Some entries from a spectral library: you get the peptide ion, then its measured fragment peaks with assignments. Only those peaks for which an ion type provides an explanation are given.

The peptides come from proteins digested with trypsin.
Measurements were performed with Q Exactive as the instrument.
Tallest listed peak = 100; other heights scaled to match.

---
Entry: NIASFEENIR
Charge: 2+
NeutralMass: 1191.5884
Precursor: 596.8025
peakList:
  120.08: 25  # F immonium
  175.12: 20  # y1
  200.14: 100  # a2
  228.13: 25  # b2
  402.25: 7  # y3
  531.29: 10  # y4
  660.34: 11  # y5
  807.40: 14  # y6
  894.43: 35  # y7
  947.46: 5  # y8-H2O
  965.47: 75  # y8
Certainty: near certain, 99%

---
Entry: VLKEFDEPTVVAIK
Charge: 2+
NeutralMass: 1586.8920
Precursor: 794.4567
peakList:
  120.08: 10  # F immonium
  129.10: 100  # y1-H2O
  130.09: 13  # y1-NH3
  147.11: 24  # y1
  185.17: 15  # a2
  242.19: 9  # y2-H2O
  260.20: 8  # y2
  280.17: 3  # internal PTV-H2O
  298.18: 3  # internal PTV
  331.23: 13  # y3
  430.30: 5  # y4
  470.30: 14  # b4
  727.47: 6  # y7
  971.56: 4  # y9
  1118.59: 5  # y10
  1247.64: 4  # y11
Certainty: near certain, 99%

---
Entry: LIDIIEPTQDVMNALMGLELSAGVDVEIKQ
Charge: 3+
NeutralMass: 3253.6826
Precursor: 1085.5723
peakList:
  104.05: 10  # M immonium
  130.05: 12  # y1-NH3
  147.08: 20  # y1
  199.18: 28  # a2
  201.12: 14  # internal LS
  215.10: 11  # internal DV
  215.14: 9  # internal IE-CO
  227.18: 25  # b2
  229.12: 21  # internal ID
  242.19: 15  # internal IK
  243.13: 17  # internal IE
  258.15: 8  # y2-NH3
  275.17: 75  # y2
  342.20: 100  # b3
  344.15: 18  # internal DVE
  356.22: 9  # internal IIE
  388.26: 18  # y3
  427.29: 24  # a4
  442.19: 26  # internal PTQD
  455.29: 54  # b4
  471.25: 23  # y9-NH3^2
  517.30: 10  # y4
  541.26: 16  # internal PTQDV
  568.37: 14  # b5
  697.42: 23  # b6
  731.40: 11  # y6
  887.49: 21  # y8
  958.52: 13  # y9
  1045.56: 21  # y10
  1457.79: 10  # y14
  1553.79: 30  # b14
Certainty: near certain, 99%